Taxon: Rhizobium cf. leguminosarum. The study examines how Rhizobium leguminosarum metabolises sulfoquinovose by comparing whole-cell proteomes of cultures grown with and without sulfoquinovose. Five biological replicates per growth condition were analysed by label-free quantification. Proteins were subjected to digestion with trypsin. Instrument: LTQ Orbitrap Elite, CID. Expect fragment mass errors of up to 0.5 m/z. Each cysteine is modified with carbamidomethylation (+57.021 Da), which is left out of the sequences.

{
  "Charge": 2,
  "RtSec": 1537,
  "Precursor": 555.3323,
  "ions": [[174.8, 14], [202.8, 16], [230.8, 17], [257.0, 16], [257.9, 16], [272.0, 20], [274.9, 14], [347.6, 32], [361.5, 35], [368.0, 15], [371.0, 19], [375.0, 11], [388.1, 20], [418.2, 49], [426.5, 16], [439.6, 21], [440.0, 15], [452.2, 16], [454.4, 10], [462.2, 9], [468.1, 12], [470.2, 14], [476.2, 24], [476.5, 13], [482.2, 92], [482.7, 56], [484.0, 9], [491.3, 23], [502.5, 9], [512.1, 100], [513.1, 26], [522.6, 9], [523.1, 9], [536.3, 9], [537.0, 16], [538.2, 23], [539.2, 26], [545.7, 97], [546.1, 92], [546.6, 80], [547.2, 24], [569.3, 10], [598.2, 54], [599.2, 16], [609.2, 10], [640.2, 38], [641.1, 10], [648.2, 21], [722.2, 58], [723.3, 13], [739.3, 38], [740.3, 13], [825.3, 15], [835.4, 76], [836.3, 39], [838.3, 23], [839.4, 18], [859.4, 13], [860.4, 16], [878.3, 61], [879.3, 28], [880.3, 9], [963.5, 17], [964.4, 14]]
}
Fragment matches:
274.9,y2
388.1,y3
598.2,y5
375.0,b3
512.1,b4
609.2,b5
722.2,b6
835.4,b7
418.2,b7²⁺
963.5,b8
482.2,b8²⁺
546.1,parent-H2O²⁺
513.1,b4 13C
599.2,y5 13C
723.3,b6 13C
836.3,b7 13C
Proposed sequence: RFAHPLLQK [95%]
PTMs: none
Theoretical neutral mass: 1108.6505 Da
Mass error: -0.5 ppm
Share of listed intensity explained: 39%
Observed mass: 1108.650 Da